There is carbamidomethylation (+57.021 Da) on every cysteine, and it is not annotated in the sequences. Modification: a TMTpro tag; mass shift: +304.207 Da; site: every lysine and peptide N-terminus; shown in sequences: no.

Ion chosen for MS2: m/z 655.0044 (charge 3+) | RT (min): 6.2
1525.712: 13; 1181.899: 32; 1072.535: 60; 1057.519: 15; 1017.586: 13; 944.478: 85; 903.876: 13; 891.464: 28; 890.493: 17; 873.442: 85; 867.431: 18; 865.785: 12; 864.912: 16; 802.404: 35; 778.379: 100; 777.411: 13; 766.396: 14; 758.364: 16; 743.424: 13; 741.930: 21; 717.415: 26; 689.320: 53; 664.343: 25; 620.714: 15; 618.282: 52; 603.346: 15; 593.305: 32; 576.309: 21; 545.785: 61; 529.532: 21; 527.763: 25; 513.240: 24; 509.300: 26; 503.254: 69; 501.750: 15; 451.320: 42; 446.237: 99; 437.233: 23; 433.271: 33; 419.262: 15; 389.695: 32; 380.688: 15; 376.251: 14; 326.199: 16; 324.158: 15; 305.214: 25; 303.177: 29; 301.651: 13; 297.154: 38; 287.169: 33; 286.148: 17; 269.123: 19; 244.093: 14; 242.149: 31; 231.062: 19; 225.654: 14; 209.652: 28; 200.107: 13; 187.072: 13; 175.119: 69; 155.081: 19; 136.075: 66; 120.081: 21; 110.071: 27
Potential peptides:
1) QCANLQAAIADAEQR: confident
Modifications: only the fixed ones | Calculated monoisotopic mass: 1961.9914 Da | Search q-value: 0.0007
Annotation:
  175.119 y(1)
  187.072 AD internal
  242.149 LQ internal
  286.148 y(2)-NH3
  303.177 y(2)
  305.214 intact tag
  433.271 b(1)
  503.254 y(4)
  527.763 y(10)-H2O²⁺
  593.305 b(2)
  618.282 y(5)
  664.343 b(3)
  689.320 y(6)
  778.379 b(4)
  802.404 y(7)
  873.442 y(8)
  891.464 b(5)
  944.478 y(9)
  1072.535 y(10)

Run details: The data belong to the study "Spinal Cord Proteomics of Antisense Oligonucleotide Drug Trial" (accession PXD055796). The biological source of the sample is Homo sapiens. Conditions of this sample: run type: fraction series; material: spinal cord tissue; extract: high-pH reversed-phase peptide fraction; fraction: 56. The digest was prepared with trypsin. How were the spectra acquired? On Orbitrap Astral, using HCD.